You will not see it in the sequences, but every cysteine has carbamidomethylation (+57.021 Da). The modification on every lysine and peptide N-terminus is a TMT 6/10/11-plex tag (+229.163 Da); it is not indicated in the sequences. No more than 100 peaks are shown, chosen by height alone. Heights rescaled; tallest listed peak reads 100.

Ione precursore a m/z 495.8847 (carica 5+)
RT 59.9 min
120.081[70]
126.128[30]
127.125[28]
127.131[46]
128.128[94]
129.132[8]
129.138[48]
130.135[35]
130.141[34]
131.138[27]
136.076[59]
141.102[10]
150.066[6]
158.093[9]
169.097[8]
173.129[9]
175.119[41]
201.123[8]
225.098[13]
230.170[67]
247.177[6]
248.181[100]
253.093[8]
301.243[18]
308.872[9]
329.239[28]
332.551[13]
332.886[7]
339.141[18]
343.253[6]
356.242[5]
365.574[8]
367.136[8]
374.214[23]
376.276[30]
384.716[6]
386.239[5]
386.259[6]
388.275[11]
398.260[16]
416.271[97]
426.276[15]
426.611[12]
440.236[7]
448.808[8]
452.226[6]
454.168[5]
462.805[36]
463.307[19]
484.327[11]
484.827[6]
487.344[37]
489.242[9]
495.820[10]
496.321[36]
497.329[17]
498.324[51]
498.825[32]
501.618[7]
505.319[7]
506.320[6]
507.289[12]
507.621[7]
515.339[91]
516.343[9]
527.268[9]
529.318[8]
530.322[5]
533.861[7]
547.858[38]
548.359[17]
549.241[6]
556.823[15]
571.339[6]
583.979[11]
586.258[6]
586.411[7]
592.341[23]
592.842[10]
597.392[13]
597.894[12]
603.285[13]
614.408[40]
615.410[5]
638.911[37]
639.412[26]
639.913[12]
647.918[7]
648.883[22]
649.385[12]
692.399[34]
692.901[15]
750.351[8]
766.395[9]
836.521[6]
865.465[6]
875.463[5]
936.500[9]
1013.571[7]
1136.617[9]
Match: KVTHAVVTVPAYFNDAQR as its M+1 isotope (confidence 0.95)
Modifications: only the fixed ones
Formula: C107[13C]8H182N28[15N]2O30
Calculated mass: 2473.3847 Da
Matched intensity: 49%
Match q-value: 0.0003
Protein's organism: Mus musculus
Order taken from the database: K1-H4, V9-Y12, A16-Q17
Marked peaks: 175.12 is y1, 374.21 is y3, 489.24 is y4, 603.29 is y5, 750.35 is y6, 462.81 is b4^2, 308.87 is b4^3, 498.32 is b5^2, 332.55 is b5^3, 547.86 is b6^2, 365.57 is b6^3, 597.39 is b7^2, 647.92 is b8^2, 158.09 is y1-NH3, 586.26 is y5-NH3, 638.91 is b8-H2O^2, 120.08 is imm F, 136.08 is imm Y, 230.17 is whole tag, 126.13 is reporter ion, 127.13 is reporter ion, 127.13 is reporter ion, 128.13 is reporter ion, 129.13 is reporter ion, 129.14 is reporter ion, 130.14 is reporter ion, 130.14 is reporter ion, 131.14 is reporter ion, 332.89 is b5^3 M+1, 463.31 is b4^2 M+1, 498.83 is b5^2 M+1, 548.36 is b6^2 M+1, 597.89 is b7^2 M+1, 639.41 is b8-H2O^2 M+1, 639.91 is b8-H2O^2 M+2

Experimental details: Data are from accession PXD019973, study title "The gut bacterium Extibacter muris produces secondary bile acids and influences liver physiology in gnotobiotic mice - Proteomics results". This one is from Mus musculus. Conditions of this sample: material: liver. The proteins were cleaved with trypsin. Note that the instrument was Q Exactive HF.